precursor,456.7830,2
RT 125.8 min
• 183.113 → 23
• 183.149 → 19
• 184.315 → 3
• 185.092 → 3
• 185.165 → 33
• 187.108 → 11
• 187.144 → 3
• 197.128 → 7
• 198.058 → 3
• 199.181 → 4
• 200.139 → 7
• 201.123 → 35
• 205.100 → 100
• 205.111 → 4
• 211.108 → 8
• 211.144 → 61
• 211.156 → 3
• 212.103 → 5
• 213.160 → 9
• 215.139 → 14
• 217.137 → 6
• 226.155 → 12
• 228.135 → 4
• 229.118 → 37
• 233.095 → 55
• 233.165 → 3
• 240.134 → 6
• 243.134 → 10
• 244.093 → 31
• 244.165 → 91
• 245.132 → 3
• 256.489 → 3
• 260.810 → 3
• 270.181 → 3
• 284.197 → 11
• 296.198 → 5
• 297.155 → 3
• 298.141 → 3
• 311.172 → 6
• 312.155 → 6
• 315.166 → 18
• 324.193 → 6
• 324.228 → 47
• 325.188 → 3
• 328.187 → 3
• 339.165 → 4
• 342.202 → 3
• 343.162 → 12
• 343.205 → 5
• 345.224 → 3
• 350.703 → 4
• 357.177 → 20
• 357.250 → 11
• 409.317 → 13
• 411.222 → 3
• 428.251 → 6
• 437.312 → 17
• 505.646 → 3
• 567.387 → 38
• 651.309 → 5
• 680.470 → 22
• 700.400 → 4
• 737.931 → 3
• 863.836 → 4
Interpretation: TMLPLIPK
Confidence in the match: 0.95
Modifications: none
Chemical formula: C43H77N9O10S
Monoisotopic mass: 911.5514 Da
Explained intensity: 44%
Cleavages seen: 4 of 7
Residues the ladder does not order: T1-M2, P4-L5, P7-K8
Identified fragments:
244.165	y2
357.250	y3
567.387	y5
284.197	y5^2
680.470	y6
233.095	b2
226.155	y2-H2O
205.100	a2
324.228	internal-LPL
437.312	internal-LPLI

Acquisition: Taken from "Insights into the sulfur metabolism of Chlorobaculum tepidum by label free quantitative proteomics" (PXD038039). Taxon: Chlorobaculum tepidum TLS. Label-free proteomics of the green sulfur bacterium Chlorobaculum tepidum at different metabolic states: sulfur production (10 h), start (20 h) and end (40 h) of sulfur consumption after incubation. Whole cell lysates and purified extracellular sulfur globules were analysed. Sample conditions: material: whole cell lysate; time: 40 hours post incubation. Protease used: trypsin. Fragmentation used: HCD.